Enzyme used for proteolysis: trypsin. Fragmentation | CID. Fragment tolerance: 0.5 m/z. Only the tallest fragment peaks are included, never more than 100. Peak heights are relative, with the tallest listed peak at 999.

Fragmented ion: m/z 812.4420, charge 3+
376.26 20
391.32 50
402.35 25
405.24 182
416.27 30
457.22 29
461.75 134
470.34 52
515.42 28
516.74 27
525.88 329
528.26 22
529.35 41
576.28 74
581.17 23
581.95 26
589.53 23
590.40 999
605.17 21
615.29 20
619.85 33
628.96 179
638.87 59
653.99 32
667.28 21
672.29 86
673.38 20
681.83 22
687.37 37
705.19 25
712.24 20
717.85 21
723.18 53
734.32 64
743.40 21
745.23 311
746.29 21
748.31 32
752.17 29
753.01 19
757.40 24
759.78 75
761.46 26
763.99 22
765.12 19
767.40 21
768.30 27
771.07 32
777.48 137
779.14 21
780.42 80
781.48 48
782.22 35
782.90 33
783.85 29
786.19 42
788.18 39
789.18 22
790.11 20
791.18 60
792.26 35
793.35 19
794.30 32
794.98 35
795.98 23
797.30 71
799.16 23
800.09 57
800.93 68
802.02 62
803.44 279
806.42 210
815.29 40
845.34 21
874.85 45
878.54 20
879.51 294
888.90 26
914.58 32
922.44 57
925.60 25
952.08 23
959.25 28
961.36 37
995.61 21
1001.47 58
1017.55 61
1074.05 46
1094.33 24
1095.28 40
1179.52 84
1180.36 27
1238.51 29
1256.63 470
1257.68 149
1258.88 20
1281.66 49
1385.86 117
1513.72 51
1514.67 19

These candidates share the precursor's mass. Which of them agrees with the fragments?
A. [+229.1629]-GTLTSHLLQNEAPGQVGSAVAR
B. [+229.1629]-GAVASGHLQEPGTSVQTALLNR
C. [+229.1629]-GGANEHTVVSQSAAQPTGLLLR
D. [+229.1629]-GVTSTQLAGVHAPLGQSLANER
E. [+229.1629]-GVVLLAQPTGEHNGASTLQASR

The answer is B. b and y ions matched: 9 for A, 30 for B, 8 for C, 3 for D and 2 for E.

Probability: 99%
Identified fragments: 405.24 b7++ | 457.22 b3 | 461.75 b8++ | 525.88 b9++ | 528.26 b4 | 590.40 b10++ | 615.29 b5 | 628.96 y12++ | 672.29 b6 | 673.38 b6 13C | 687.37 y6 | 717.85 b13++ | 757.40 y14++ | 761.46 b14++ | 806.42 precursor-H2O+++ | 815.29 y7 | 914.58 y8 | 922.44 b8 | 1001.47 y9 | 1074.05 b20++ | 1179.52 b10 | 1180.36 b10 13C | 1256.63 y12 | 1257.68 y12 13C | 1385.86 y13 | 1513.72 y14 | 1514.67 y14 13C